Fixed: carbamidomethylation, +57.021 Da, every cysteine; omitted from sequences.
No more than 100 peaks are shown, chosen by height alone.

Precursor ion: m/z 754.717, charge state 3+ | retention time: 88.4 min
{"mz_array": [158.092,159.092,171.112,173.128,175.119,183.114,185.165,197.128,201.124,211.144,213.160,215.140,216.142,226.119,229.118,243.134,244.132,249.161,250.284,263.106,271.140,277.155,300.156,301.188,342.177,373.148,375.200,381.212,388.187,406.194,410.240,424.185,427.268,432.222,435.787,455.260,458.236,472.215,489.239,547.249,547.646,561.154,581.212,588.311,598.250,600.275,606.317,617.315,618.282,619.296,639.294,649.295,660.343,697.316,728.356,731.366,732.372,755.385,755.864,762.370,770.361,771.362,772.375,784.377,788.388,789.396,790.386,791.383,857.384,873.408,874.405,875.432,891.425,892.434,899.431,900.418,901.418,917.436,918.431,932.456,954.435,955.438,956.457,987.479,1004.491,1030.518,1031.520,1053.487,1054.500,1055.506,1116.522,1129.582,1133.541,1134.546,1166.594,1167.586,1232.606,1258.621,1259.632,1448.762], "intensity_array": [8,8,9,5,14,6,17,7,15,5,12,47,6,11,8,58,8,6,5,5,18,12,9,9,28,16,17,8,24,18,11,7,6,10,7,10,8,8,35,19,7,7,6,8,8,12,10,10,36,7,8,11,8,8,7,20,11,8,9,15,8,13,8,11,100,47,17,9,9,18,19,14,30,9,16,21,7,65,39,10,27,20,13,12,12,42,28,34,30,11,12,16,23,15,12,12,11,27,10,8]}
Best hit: ELYLSNNGIEVIEGLENNNK - 0.99
Monoisotopic mass: 2261.1176 Da
Share of listed intensity explained: 61%
Bond coverage: 13 of 19
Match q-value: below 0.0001
Source protein: Protein phosphatase 1 regulatory subunit 7 (Ppp1r7, Q3UM45)
Protein positions: 257-276
Protein's organism: Mus musculus
Neutral mass: 2261.129 Da
Peak identities: 171.11 = internal GI, 173.13 = internal LS-CO, 183.11 = internal LS-H2O, 185.17 = internal VI-CO, 201.12 = internal LS, 213.16 = internal VI, 215.14 = a2, 216.14 = a2 13C, 229.12 = internal EV, 243.13 = b2, 244.13 = y2-NH3, 249.16 = internal LY-CO, 277.16 = internal LY, 300.16 = internal GIE, 373.15 = internal SNNG, 375.20 = y3, 388.19 = b3-H2O, 406.19 = b3, 472.22 = y4-NH3, 489.24 = y4, 588.31 = b5-H2O, 600.28 = y5-H2O, 606.32 = b5, 618.28 = y5, 731.37 = y6, 732.37 = y6 13C, 771.36 = y7-NH3, 788.39 = y7, 789.40 = y7 13C, 873.41 = b8-H2O, 874.41 = b8-NH3, 891.43 = b8, 892.43 = b8 13C, 899.43 = y8-H2O, 900.42 = y8-NH3, 901.42 = y8-NH3 13C, 917.44 = y8, 987.48 = b9-NH3, 1004.49 = b9, 1030.52 = y9, 1031.52 = y9 13C, 1116.52 = b10-NH3, 1129.58 = y10, 1133.54 = b10, 1134.55 = b10 13C, 1232.61 = b11, 1258.62 = y11, 1259.63 = y11 13C

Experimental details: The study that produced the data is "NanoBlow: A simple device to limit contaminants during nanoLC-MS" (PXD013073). Sample: Mus musculus. Sample conditions: material: brain tryptic digest; dose: 100 ng peptide injected. Protease used: trypsin. Measured on Q Exactive (HCD).